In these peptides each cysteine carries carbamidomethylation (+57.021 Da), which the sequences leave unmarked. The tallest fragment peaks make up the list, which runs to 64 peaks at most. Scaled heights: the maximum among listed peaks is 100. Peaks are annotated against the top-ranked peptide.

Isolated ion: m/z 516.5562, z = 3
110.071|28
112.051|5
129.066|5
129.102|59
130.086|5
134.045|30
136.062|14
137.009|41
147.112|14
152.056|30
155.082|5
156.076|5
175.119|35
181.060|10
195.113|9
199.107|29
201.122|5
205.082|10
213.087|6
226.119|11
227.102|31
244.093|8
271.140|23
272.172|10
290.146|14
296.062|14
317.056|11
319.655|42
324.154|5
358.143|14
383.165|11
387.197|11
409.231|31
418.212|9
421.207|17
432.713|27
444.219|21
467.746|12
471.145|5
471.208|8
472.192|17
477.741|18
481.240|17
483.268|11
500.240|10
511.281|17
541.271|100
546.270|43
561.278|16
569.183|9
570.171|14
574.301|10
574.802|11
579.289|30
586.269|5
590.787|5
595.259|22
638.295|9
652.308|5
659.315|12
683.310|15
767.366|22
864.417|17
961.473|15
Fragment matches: imm. H = 110.071; y1 = 175.119; y5++ = 271.140; y2 = 290.146; b2 = 296.062; internal PPE = 324.154; y3 = 387.197; internal PPPE = 421.207; y8++ = 432.713; y4 = 444.219; y9++ = 481.240; y5 = 541.271; b5-H2O = 569.183; b5-NH3 = 570.171; b6-H3PO4 = 586.269; b13-H3PO4++ = 638.295; y6-H2O = 652.308; y7 = 767.366; y8 = 864.417; y9 = 961.473
First choice: QS[Phospho]PGHPPPEPGPDR
Conf.: probable
Next best: none
Modified residues: phosphorylation on S2 | Formula: C63H95N20O24P | Precursor mass error: -6.3 ppm | Precursor neutral mass: 1546.647 Da

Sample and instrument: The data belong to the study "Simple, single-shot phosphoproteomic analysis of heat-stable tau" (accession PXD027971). The study's record names Macaca mulatta and Rattus norvegicus. The sample: material: dorsolateral prefrontal cortex; time: 19.5 years of age; age group: aged, low tau phosphorylation; extract: heat-stable fraction, TiO2 phosphopeptide enrichment. The peptides result from digestion with trypsin. MS/MS acquired on Q Exactive.